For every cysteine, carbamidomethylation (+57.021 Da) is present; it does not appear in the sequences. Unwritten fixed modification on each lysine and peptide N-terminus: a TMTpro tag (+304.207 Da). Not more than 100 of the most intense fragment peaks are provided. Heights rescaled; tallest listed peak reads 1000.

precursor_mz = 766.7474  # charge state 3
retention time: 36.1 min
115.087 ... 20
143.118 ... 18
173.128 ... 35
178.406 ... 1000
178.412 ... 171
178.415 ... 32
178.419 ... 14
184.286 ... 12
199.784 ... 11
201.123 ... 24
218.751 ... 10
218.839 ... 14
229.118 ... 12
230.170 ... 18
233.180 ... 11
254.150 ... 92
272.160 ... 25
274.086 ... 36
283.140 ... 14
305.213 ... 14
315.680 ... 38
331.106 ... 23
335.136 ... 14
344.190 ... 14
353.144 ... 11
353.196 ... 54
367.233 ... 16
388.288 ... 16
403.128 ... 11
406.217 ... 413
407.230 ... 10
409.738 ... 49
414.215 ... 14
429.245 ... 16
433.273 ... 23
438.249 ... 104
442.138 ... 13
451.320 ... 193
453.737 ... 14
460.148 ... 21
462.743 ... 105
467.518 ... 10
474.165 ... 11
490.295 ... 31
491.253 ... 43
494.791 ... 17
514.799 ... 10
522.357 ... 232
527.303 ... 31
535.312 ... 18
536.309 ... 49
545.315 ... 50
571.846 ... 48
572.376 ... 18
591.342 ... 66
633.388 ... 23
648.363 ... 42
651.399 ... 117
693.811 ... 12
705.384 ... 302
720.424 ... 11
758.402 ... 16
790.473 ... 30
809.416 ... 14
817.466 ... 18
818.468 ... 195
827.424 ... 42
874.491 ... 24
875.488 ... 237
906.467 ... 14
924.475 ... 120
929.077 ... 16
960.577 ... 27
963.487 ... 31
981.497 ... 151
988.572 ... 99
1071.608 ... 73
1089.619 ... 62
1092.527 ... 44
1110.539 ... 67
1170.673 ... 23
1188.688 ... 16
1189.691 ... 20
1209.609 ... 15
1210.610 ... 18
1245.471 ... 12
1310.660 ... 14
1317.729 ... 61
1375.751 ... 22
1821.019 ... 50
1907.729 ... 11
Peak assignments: int(TV-CO) at 173.128, int(TV) at 201.123, int(VE) at 229.118, int(GLT-H2O) at 254.150, int(GLT) at 272.160, int(P[Oxidation]C) at 274.086, tag ion at 305.213, int(GP[Oxidation]C) at 331.106, int(P[Oxidation]CE) at 403.128, y4²⁺ at 406.217, b2 at 433.273, y1 at 451.320, y5-H2O²⁺ at 453.737, int(EGP[Oxidation]C) at 460.148, y5²⁺ at 462.743, int(P[Oxidation]CEA) at 474.165, b3 at 490.295, y6²⁺ at 491.253, y2 at 522.357, b4 at 591.342, y3-H2O at 633.388, b5 at 648.363, y3 at 651.399, b6 at 705.384, a7 at 790.473, b7 at 818.468, b8 at 875.488, y5-H2O at 906.467, y5 at 924.475, a9 at 960.577, y6-H2O at 963.487, y6 at 981.497, b9 at 988.572, b10-H2O at 1071.608, b10 at 1089.619, y7-H2O at 1092.527, y7 at 1110.539, b11-H2O at 1170.673, b11 at 1188.688, b11+i at 1189.691, y8 at 1209.609, y8+i at 1210.610, y9 at 1310.660, b12 at 1317.729
Candidate peptides:
1) GAGTGGLGLTVEGP[Oxidation]CEAK	0.75
2) anything else	0.25
Neutral mass: 2297.220 Da

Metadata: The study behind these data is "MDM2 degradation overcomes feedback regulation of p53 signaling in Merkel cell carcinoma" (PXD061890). The sample analysed here came from Homo sapiens. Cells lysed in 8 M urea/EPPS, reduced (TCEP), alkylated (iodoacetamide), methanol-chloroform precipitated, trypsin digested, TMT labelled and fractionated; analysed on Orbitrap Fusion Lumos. Cleavage enzyme: trypsin. Instrument used: Orbitrap Fusion Lumos. Fragmentation used: HCD.